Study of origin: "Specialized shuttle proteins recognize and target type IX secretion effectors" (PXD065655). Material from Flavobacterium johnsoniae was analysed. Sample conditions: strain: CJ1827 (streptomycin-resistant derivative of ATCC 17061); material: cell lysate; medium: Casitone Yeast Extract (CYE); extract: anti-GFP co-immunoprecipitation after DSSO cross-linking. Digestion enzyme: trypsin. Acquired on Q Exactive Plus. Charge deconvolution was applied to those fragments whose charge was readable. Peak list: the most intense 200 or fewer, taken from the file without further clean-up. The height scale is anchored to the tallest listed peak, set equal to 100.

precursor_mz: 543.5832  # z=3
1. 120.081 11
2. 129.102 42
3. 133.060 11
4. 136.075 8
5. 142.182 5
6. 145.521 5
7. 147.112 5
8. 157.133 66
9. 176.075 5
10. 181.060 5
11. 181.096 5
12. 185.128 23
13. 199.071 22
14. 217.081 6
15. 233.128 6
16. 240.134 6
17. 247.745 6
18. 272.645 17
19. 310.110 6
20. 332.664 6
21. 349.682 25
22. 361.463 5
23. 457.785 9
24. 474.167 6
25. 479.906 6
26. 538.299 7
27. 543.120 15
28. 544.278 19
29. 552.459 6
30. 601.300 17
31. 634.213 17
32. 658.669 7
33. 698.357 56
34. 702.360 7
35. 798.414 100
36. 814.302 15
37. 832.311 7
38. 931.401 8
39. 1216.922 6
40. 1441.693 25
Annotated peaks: 272.645 y5 2+, 349.682 y7 2+, 474.167 internal DC(cam)PT, 601.300 y6, 634.213 b5, 698.357 y7, 814.302 b7-H2O, 832.311 b7
Best candidate: KDDDC(cam)PTVPGPASNR 90%
Calculated monoisotopic mass: 1627.7260 Da; Precursor mass error: +1.1 ppm; Intensity explained: 25%; Backbone bonds with an ion: 5 of 14; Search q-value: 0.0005; Order not fixed by the main ion series: K1-C5, P6-T7, P11-R15